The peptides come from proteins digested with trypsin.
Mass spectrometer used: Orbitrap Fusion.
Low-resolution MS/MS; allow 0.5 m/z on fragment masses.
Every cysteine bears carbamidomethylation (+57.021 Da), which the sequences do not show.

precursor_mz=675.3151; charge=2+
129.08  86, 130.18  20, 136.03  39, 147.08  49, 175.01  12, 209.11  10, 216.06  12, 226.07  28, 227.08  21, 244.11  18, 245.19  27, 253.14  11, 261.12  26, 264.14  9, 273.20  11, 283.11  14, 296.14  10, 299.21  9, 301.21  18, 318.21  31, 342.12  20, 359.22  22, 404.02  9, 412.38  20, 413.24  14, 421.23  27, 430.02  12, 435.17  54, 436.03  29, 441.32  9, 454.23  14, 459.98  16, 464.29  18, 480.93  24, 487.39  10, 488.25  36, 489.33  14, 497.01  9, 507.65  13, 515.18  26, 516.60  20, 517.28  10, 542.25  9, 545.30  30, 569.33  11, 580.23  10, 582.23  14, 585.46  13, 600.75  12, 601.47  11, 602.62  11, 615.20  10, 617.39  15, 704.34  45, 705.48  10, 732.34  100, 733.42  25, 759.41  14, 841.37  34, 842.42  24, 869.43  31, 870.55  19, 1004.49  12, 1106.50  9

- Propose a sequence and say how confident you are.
  SRDEPFHYGNK (secure, 99%)

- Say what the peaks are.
  129.08 → y1-H2O
136.03 → Y immonium
147.08 → y1
216.06 → a2
226.07 → b2-H2O
244.11 → b2
261.12 → y2
301.21 → y3-NH3
318.21 → y3
342.12 → b3-NH3
359.22 → b3
435.17 → b7 2+
488.25 → b4
489.33 → b4 iso1
732.34 → b6
733.42 → b6 iso1
869.43 → b7
870.55 → b7 iso1
1004.49 → a8
1106.50 → y9